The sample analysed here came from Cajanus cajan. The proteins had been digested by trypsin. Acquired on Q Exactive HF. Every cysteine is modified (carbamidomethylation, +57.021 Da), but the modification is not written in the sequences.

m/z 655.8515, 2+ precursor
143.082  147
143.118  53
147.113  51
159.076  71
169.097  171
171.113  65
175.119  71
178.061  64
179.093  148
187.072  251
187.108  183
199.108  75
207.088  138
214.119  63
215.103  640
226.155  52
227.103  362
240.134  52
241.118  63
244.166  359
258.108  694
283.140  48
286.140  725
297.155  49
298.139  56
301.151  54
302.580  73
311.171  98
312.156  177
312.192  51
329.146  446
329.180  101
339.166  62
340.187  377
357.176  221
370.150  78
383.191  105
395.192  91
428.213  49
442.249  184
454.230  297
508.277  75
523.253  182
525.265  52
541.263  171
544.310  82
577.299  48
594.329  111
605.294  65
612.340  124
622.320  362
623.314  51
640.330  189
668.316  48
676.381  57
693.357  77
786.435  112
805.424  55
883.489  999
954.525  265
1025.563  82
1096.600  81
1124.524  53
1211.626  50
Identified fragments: 147.11 -> y1; 244.17 -> y2; 544.31 -> y5; 786.44 -> y7; 883.49 -> y8; 442.25 -> y8²⁺; 954.53 -> y9; 1025.56 -> y10; 1096.60 -> y11; 1211.63 -> y12; 215.10 -> b2; 286.14 -> b3; 357.18 -> b4; 428.21 -> b5; 525.27 -> b6; 226.16 -> y2-H2O; 339.17 -> b4-H2O; 187.11 -> a2; 329.18 -> a4; 214.12 -> internal AAA; 240.13 -> internal AAP; 258.11 -> internal DAA; 283.14 -> internal NSV-H2O; 298.14 -> internal APE; 301.15 -> internal NSV; 311.17 -> internal AAAP; 329.15 -> internal DAAA; 340.19 -> internal PEI; 454.23 -> internal PEIN; 541.26 -> internal PEINS; 640.33 -> internal PEINSV
Candidate: VDAAAPEINSVPK
Conf.: 99%
Chemical formula: C57H95N15O20
Theoretical neutral mass: 1309.6878 Da
Mass error: +0.5 ppm
Protein match: Uncharacterized protein At4g01050 family (KK1_002305, A0A151SMS0)
Protein positions: 352-364
Organism: Cajanus cajan
Order not fixed by the main ion series: E7-I8, N9-V11